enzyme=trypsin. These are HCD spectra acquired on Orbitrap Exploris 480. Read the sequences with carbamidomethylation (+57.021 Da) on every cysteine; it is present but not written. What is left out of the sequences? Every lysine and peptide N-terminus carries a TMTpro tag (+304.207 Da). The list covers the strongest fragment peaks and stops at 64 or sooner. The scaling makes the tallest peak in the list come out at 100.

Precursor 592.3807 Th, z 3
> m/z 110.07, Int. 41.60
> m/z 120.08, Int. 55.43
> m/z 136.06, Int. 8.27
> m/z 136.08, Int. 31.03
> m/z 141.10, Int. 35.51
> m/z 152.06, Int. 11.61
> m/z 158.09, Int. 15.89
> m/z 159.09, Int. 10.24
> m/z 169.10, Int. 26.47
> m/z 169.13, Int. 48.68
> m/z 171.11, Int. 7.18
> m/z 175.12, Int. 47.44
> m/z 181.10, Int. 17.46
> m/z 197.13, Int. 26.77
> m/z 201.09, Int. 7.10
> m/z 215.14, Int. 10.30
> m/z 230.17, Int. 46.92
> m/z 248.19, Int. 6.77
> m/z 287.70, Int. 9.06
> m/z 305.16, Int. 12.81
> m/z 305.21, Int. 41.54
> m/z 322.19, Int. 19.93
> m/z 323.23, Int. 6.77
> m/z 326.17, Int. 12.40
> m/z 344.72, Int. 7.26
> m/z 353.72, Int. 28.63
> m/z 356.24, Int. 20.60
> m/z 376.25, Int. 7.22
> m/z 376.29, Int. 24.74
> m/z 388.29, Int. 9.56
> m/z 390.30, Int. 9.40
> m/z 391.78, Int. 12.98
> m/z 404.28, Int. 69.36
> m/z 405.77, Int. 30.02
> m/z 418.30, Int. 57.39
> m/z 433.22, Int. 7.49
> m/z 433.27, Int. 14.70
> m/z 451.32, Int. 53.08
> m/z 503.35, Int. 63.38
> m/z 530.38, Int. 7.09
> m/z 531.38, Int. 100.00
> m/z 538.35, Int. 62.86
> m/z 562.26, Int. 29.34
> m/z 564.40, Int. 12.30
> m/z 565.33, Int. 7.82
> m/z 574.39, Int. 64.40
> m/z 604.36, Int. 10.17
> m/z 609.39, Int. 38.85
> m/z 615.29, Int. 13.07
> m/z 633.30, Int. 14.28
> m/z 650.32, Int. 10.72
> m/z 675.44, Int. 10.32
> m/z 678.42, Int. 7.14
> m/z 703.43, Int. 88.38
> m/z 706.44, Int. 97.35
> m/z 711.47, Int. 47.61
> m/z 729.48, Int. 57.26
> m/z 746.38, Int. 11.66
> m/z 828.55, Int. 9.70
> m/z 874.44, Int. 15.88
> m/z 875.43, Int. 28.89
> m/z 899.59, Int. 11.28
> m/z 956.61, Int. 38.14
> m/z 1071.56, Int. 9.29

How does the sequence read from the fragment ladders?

For precursor m/z 592.3807 and charge 3+: neutral mass 1774.120 Da.

y-ion ladder, read starting at the C-terminus, from H2O plus a proton (19.018):
y1 451.32: +432.30 = K(+304.21)
y2 538.35: +87.03 = S
y3 609.39: +71.04 = A
y4 706.44: +97.05 = P
Mass difference, last y ion to MH+: 1068.69 = an unresolved gap

Reading from the N-terminal end, the b series starts at a proton (1.007):
b1 418.30: +417.29 = L/I with the terminal +304.21
b2 531.38: +113.08 = L/I
b4 729.48: +198.10 = perhaps P + T (order unknown)
b5 828.55: +99.07 = V
b6 899.59: +71.04 = A
b7 956.61: +57.02 = G

Joining the ladders at b 956.61 and y 706.44: 113.08 = L/I

What the steps support is LL[198.10 Da]VAGLPASK; they leave the rest open. Any L could be I.

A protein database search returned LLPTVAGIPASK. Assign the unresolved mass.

The gap of 198.10 is PT, calculated 198.100.
Its calculated mass is 1774.121 Da, and the precursor gives 1774.120.

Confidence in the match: 0.99
Peak identities:
305.21  tag ion
344.72  y4-H2O^2
353.72  y4^2
390.30  a1
418.30  b1
451.32  y1
531.38  b2
538.35  y2
609.39  y3
706.44  y4
711.47  b4-H2O
729.48  b4
828.55  b5
899.59  b6
956.61  b7